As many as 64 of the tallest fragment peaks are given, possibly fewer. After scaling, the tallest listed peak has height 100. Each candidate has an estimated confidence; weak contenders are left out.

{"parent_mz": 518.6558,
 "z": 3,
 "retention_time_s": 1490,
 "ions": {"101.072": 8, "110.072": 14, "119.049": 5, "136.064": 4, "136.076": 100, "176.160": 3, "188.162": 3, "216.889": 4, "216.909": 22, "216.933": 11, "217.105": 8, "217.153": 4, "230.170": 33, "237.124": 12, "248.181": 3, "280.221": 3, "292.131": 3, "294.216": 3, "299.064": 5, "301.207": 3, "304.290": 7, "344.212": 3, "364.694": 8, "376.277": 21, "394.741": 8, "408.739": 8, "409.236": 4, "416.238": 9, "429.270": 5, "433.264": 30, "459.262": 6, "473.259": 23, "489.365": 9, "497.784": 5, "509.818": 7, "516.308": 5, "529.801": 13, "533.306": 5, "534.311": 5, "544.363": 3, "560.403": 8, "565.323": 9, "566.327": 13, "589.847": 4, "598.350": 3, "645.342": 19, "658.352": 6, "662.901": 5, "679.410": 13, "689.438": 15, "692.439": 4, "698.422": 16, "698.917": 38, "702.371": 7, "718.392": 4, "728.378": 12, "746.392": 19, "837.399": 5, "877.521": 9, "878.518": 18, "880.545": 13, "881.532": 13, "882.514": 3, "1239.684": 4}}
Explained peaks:
y1 +K[+229.1629] 376.277
y2 +I 489.365
y3 +A 560.403
y4 +E 689.438
b1++ +[+229.1629]-K[+229.1629] 294.216
b3++ +YD 433.264
b4++ +E 497.784
b5++ +A 533.306
b6++ +I 589.847
Y immonium 136.076
whole tag 230.170
Candidate sequences:
  [+229.1629]-K[+229.1629]YDEAIK[+229.1629] (very strong, 99%)
PTMs: a TMT 6/10/11-plex tag on the N-terminus, a TMT 6/10/11-plex tag on K1 and a TMT 6/10/11-plex tag on K7
Precursor error: +1.4 ppm
Share of listed intensity explained: 33%
Backbone bonds with an ion: 5 of 6
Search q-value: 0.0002
Observed mass: 1552.946 Da
Stretches of unproven order: Y2-D3

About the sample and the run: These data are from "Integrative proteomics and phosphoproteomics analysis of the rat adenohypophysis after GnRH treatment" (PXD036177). Derived from Rattus norvegicus. The sample: material: adenohypophysis; multiplexed conditions: negative control and GnRH (gonadorelin) treated. Protease: trypsin. Measured on Q Exactive HF (HCD).